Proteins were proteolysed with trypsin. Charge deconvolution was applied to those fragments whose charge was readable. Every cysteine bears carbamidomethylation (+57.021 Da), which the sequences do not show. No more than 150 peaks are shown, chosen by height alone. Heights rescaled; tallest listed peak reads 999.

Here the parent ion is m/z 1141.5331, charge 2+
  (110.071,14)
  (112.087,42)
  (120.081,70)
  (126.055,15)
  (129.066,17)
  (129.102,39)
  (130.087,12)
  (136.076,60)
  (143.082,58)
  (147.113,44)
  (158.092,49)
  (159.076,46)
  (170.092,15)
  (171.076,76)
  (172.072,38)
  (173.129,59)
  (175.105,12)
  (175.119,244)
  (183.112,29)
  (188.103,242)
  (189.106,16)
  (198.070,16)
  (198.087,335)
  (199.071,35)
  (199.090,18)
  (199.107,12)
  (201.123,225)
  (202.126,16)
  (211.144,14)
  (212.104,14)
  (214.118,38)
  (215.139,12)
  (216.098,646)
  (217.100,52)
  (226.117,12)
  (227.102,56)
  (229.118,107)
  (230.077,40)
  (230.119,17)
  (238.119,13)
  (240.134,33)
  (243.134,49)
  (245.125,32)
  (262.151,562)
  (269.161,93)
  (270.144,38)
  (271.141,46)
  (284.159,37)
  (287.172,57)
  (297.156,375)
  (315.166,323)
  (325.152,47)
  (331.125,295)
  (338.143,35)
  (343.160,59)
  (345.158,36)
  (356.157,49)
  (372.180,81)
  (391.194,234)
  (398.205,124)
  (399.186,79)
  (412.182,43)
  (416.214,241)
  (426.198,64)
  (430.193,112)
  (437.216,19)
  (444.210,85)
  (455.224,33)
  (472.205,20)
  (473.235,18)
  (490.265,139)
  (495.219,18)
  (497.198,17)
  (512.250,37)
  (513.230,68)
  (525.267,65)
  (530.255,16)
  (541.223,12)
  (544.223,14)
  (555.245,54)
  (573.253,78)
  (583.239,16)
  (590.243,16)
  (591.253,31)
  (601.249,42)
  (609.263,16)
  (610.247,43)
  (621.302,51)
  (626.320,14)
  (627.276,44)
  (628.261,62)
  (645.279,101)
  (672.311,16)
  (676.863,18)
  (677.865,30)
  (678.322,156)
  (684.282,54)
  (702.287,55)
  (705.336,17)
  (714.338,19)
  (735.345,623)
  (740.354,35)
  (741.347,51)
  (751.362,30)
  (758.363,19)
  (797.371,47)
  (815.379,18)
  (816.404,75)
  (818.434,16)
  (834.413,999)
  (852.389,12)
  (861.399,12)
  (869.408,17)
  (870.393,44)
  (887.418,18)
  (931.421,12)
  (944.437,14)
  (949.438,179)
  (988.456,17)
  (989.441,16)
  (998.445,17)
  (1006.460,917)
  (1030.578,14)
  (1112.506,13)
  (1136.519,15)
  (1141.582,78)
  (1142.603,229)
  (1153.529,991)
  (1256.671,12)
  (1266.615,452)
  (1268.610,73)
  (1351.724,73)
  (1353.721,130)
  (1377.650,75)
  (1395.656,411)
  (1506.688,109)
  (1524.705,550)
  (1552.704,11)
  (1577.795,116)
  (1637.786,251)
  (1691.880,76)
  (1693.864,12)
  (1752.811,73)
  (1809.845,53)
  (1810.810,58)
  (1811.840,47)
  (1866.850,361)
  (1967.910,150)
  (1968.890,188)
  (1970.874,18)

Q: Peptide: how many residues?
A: Residues: 22.

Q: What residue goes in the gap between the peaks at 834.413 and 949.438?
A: The gap comes to 115.025. The residue that fits is aspartate (D), residue mass 115.027.

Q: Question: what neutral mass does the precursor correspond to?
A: Mass (neutral) 2281.052 Da, computed as (m/z − 1.00728) × 2.

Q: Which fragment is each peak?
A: 834.413 [y8] | 1153.529 [y11] | 1006.460 [y10] | 216.098 [b2] | 735.345 [y7] | 262.151 [y2] | 1524.705 [y14] | 1266.615 [y12] | 1395.656 [y13] | 297.156 [b3-H2O] | 1866.850 [y18] | 198.087 [b2-H2O] | 315.166 [b3] | 331.125 [internal-TGGD] | 1637.786 [y15] | 175.119 [y1] | 188.103 [a2] | 416.214 [b4] | 391.194 [y3] | 201.123 [internal-TV] | 949.438 [y9] | 678.322 [y6] | 1967.910 [y19] | 490.265 [y4] | 398.205 [b4-H2O] | 1506.688 [y14-H2O] | 229.118 [internal-DI] | 645.279 [b7] | 399.186 [b4-NH3] | 1377.650 [y13-H2O] | 816.404 [y8-H2O] | 1752.811 [y16] | 120.081 [Imm-F] | 513.230 [b6-NH3] | 628.261 [b7-NH3] | 343.160 [internal-GGDI] | 173.129 [internal-TV-CO] | 287.172 [a3] | 1809.845 [y17] | 217.100 [b2 iso1] | 621.302 [y5] | 741.347 [b8-NH3] | 243.134 [internal-IE] | 158.092 [y1-NH3] | 159.076 [internal-TG] | 627.276 [b7-H2O] | 112.087 [Imm-R-NH3] | 230.077 [internal-GGD] | 214.118 [internal-VGG] | 512.250 [b6-H2O] | 345.158 [internal-VGGM] | 740.354 [b8-H2O] | 199.071 [b2-NH3] | 455.224 [b5-H2O] | 245.125 [y2-NH3] | 183.112 [internal-TV-H2O] | 758.363 [b8] | 199.090 [b2-H2O iso1] | 473.235 [b5] | 887.418 [b9] | 998.445 [b10-H2O] | 988.456 [y10-H2O] | 869.408 [b9-H2O] | 230.119 [internal-DI iso1] | 989.441 [y10-NH3] | 530.255 [b6] | 202.126 [internal-TV iso1] | 189.106 [a2 iso1] | 1112.506 [b11-NH3] | 215.139 [internal-IE-CO]

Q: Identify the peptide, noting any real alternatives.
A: NTVTGGDIEELFGDVGGMVESR
Probability: 99%

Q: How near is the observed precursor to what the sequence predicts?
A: Referenced to the computed m/z of 1141.5339, the error is -0.7 ppm.

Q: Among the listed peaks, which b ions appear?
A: b2, b3, b4, b5, b6, b7, b8 and b9.

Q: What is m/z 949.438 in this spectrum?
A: m/z 949.438 represents y9, namely the last 9 residues (DVGGMVESR), charge 1+.

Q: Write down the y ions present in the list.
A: y1, y2, y3, y4, y5, y6, y7, y8, y9, y10, y11, y12, y13, y14, y15, y16, y17, y18 and y19.